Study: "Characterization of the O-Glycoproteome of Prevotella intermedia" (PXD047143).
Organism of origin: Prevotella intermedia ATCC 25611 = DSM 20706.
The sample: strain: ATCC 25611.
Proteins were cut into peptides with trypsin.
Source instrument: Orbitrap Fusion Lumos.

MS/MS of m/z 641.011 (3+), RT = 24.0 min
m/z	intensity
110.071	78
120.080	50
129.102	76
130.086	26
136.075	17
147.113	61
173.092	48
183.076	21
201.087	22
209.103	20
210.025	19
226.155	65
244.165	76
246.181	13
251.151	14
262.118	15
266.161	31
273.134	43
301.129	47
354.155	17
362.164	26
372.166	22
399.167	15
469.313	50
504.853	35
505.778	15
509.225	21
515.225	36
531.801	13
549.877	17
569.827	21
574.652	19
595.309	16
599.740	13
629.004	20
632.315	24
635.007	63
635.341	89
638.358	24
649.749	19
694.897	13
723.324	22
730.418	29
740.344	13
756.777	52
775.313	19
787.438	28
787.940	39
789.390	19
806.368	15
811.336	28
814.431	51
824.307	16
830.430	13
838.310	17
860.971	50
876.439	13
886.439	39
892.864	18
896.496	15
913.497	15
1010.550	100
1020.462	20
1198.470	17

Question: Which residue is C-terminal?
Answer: K, lysine.

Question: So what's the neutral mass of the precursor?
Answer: 1920.011 Da. Working: subtract the proton mass 1.00728 from the m/z, then multiply by 3.

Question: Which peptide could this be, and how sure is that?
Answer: EAFNALHKPVSEEPKPK
Confidence: 99%

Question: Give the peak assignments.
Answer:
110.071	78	H immonium
120.080	50	F immonium
129.102	76	y1-H2O+
130.086	26	y1-NH3+
136.075	17	?
147.113	61	y1+
173.092	48	a2+
183.076	21	b2-H2O+
201.087	22	b2+
209.103	20	?
210.025	19	?
226.155	65	y2-H2O+
244.165	76	y2+
246.181	13	?
251.151	14	internal-LH
262.118	15	internal-FN
266.161	31	internal-HK
273.134	43	?
301.129	47	?
354.155	17	?
362.164	26	?
372.166	22	?
399.167	15	?
469.313	50	y4+
504.853	35	?
505.778	15	y9++
509.225	21	?
515.225	36	b5-H2O+
531.801	13	?
549.877	17	?
569.827	21	y10++
574.652	19	?
595.309	16	?
599.740	13	?
629.004	20	?
632.315	24	?
635.007	63	parent-H2O+++
635.341	89	parent-H2O+++ isotope
638.358	24	y11++
649.749	19	?
694.897	13	y12++
723.324	22	?
730.418	29	y13++
740.344	13	?
756.777	52	?
775.313	19	?
787.438	28	y14++
787.940	39	y14++ isotope
789.390	19	?
806.368	15	?
811.336	28	?
814.431	51	y7+
824.307	16	?
830.430	13	b15-H2O++
838.310	17	?
860.971	50	y15++
876.439	13	?
886.439	39	?
892.864	18	?
896.496	15	y16++
913.497	15	y8+
1010.550	100	y9+
1020.462	20	?
1198.470	17	?

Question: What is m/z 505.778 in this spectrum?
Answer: The signal at m/z 505.778 is annotated y9++: the last 9 residues (PVSEEPKPK), charge 2+.

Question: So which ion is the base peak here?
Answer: Peak m/z 1010.550 -> y9+: the last 9 residues (PVSEEPKPK), charge 1+.